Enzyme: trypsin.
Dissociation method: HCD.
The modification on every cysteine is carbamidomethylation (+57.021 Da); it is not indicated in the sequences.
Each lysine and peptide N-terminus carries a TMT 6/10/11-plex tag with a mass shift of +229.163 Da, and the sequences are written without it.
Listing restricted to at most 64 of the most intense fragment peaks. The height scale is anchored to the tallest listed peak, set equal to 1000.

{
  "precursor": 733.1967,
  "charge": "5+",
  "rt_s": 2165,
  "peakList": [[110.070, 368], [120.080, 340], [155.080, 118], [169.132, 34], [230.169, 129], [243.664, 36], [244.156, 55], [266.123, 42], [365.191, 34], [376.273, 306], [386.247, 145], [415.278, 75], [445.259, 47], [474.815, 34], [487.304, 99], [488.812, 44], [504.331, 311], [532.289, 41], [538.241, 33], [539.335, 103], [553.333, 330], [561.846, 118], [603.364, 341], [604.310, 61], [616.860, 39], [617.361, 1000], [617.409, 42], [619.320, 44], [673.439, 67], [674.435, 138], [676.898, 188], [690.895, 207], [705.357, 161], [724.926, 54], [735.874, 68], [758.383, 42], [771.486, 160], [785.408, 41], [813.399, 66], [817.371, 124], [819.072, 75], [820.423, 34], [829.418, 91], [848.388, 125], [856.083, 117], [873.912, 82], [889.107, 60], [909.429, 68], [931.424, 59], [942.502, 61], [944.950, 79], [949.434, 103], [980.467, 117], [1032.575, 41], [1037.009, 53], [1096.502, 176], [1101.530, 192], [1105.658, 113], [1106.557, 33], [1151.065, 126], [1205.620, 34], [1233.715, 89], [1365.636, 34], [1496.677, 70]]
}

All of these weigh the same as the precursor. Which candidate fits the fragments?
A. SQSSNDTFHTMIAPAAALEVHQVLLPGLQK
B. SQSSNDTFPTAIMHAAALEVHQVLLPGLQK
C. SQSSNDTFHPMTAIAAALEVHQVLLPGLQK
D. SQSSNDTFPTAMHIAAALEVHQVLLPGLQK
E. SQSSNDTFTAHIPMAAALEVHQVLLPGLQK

SQSSNDTFPTAMHIAAALEVHQVLLPGLQK, listed as D. Tally of matched b and y ions: 22 for A, 23 for B, 23 for C, 25 for D and 22 for E.

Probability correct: 0.99
Peak annotations:
Imm-H 110.07
Imm-F 120.08
y2 504.33
y1 376.27
b19++ 1101.53
b8 1096.50
y5 771.49
y5++ 386.25
y4 674.44
whole tag 230.17
b20++ 1151.07
b6 848.39
b13++ 817.37
int PG 155.08
b17++ 980.47
b22+++ 856.08
b7 949.43
y2-NH3 487.30
b14++ 873.91
b16++ 944.95
b12 1496.68
b15++ 909.43
b21+++ 813.40
b23+++ 889.11
b7-H2O 931.42
y2-NH3++ 244.16
b18++ 1037.01
b2 445.26
b4 619.32
int HQ 266.12
y3 617.41
b3 532.29
b11 1365.64
int VHQ 365.19
int PTAMH 538.24